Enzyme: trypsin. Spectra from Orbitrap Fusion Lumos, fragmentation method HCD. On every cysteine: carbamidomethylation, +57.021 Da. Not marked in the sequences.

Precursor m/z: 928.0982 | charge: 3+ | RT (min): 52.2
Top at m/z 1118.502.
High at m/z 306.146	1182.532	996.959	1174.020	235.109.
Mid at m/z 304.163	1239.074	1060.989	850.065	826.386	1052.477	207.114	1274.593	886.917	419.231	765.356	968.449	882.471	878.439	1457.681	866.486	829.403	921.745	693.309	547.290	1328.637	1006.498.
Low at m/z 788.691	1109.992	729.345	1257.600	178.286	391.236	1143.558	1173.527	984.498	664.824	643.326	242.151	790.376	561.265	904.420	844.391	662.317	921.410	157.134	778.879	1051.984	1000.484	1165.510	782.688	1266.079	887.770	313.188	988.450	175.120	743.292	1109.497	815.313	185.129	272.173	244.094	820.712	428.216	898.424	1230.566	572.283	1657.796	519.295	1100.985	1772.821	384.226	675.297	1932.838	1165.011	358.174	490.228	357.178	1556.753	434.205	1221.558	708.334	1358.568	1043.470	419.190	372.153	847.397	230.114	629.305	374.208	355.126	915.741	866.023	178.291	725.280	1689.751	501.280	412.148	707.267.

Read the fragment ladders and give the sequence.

The precursor is at m/z 928.0982, its charge is 3+, and its neutral mass is 2781.273 Da.

Start at 19.018 (water plus a proton) and follow the y series from the C-terminus:
y1 175.120: +156.102 = R
y2 304.163: +129.043 = E
y3 419.190: +115.027 = D
y4 490.228: +71.038 = A
y5 561.265: +71.037 = A
y6 708.334: +147.069 = F
y7 765.356: +57.022 = G
y8 878.439: +113.083 = L/I
y9 1006.498: +128.059 = Q
y10 1143.558: +137.060 = H
y11 1257.600: +114.042 = N
y12 1328.637: +71.037 = A
y13 1457.681: +129.044 = E
y14 1556.753: +99.072 = V
y15 1657.796: +101.043 = T
y16 1772.821: +115.025 = D
Spacing between the final y ion and MH+: 1009.46 = an unread stretch

b series, N-terminal residue first, counted from a proton (1.007):
b2 235.109: +234.102 = possibly A + Y, or F + S, or H + P
b3 306.146: +71.037 = A
b4 419.231: +113.085 = L/I
b5 547.290: +128.059 = Q
b6 662.317: +115.027 = D
b7 790.376: +128.059 = Q
b8 847.397: +57.021 = G

The complement of y 1772.821 lies 163.07 from b 847.397: Y

From these steps alone: {234.102}ALQDQGYDTVEANHQLGFAADER. L is written for L/I.

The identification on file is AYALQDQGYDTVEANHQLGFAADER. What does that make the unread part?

- AY: calculated 234.100, observed 234.102
Whole peptide: calculated 2781.263 Da, measured 2781.273.

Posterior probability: 0.99
What each peak is:
- y1 +R, 175.120
- y2 +E, 304.163
- y3 +D, 419.190
- y4 +A, 490.228
- y5 +A, 561.265
- y6 +F, 708.334
- y7 +G, 765.356
- y8 +L, 878.439
- y9 +Q, 1006.498
- y10 +H, 1143.558
- y10²⁺, 572.283
- y11 +N, 1257.600
- y11²⁺, 629.305
- y12 +A, 1328.637
- y12²⁺, 664.824
- y13 +E, 1457.681
- y13²⁺, 729.345
- y14 +V, 1556.753
- y14²⁺, 778.879
- y15 +T, 1657.796
- y15²⁺, 829.403
- y16 +D, 1772.821
- y16²⁺, 886.917
- y17²⁺ +Y, 968.449
- y18²⁺ +G, 996.959
- y19²⁺ +Q, 1060.989
- y20²⁺ +D, 1118.502
- y22²⁺ +LQ, 1239.074
- y22³⁺, 826.386
- y23²⁺ +A, 1274.593
- y23³⁺, 850.065
- y24³⁺ +Y, 904.420
- b2 +AY, 235.109
- b3 +A, 306.146
- b4 +L, 419.231
- b5 +Q, 547.290
- b6 +D, 662.317
- b7 +Q, 790.376
- b8 +G, 847.397
- y18-NH3²⁺, 988.450
- y19-H2O²⁺, 1051.984
- y19-NH3²⁺, 1052.477
- y20-H2O²⁺, 1109.497
- y20-NH3²⁺, 1109.992
- y22-NH3²⁺, 1230.566
- y23-NH3²⁺, 1266.079
- a2, 207.114
- a4, 391.236
- a5, 519.295
- internal AL-CO, 157.134
- internal AL, 185.129
- internal LQ, 242.151
- internal QD, 244.094
- internal ALQ, 313.188
- internal LQD, 357.178
- internal QDQ, 372.153
- internal ALQD, 428.216